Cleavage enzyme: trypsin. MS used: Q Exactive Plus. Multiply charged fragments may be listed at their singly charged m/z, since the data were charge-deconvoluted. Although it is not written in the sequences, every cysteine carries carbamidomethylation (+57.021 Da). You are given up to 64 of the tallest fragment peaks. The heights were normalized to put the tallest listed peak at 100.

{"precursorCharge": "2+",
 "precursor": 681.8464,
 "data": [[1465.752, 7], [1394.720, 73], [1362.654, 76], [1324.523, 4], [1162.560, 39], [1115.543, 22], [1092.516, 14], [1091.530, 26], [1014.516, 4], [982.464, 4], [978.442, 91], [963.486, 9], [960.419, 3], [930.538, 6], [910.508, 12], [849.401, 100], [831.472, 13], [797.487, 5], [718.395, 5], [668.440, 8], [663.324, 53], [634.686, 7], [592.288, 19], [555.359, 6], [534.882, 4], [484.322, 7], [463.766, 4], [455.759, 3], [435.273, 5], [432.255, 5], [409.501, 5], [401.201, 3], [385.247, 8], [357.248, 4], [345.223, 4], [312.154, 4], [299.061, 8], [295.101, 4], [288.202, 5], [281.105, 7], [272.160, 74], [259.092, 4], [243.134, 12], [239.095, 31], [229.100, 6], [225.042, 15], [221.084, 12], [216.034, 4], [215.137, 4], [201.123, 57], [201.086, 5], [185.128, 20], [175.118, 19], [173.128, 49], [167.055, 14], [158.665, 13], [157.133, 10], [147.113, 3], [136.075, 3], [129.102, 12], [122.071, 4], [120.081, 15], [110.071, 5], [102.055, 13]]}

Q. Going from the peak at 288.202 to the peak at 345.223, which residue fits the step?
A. The gap comes to 57.021. The residue that fits is glycine (G), residue mass 57.021.

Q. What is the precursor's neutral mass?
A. 1361.678 Da, the result of (m/z minus 1.00728) times 2.

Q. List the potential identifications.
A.
1. SLALEWACSGIR - confident

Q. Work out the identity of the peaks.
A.
102.055: E immonium
157.133: int(LA-CO)
173.128: a2
175.118: y1
185.128: int(LA)
201.123: b2
215.137: int(LE-CO)
243.134: int(LE)
272.160: b3
288.202: y2
345.223: y3
357.248: a4
385.247: b4
432.255: y4
592.288: y5
663.324: y6
849.401: y7
978.442: y8
1091.530: y9
1162.560: y10

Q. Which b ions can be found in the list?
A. b2, b3 and b4.